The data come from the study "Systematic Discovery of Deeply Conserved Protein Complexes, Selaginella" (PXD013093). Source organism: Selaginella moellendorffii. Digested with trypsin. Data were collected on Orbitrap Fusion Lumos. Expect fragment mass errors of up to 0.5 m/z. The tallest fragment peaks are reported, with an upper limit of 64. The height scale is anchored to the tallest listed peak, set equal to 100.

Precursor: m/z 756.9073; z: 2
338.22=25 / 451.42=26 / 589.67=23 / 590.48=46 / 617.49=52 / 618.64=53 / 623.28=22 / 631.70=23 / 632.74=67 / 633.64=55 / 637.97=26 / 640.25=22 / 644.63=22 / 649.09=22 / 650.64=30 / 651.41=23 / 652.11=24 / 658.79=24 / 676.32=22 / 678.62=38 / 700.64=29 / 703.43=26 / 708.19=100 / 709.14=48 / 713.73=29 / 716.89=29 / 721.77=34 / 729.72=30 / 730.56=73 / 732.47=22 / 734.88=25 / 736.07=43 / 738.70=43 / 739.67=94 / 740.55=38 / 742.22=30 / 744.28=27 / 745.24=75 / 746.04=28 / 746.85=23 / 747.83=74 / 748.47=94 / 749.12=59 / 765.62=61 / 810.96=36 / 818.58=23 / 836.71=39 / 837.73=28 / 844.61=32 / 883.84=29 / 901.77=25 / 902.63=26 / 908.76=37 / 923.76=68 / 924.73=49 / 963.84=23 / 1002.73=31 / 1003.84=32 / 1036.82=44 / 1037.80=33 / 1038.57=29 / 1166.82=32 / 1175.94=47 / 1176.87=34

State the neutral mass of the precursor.
Evaluating 2 × (m/z − 1.00728) gives 1511.800 Da.

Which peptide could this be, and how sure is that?
YALELSASQVLYR (prob. 99%)

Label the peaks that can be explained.
747.83 is parent-H2O 2+, 730.56 is b7-H2O, 923.76 is y8, 765.62 is y6, 924.73 is y8 isotope, 1175.94 is b11, 590.48 is b5, 1036.82 is y9, 836.71 is y7, 678.62 is y5, 1176.87 is b11 isotope, 1037.80 is y9 isotope, 451.42 is y3, 818.58 is y7-H2O or b8-NH3, 640.25 is y11 2+

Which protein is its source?
Signal recognition particle subunit SRP68 (SELMODRAFT_81908, D8R0M4), residues 372 to 384; number of other genes with the same peptide: 1.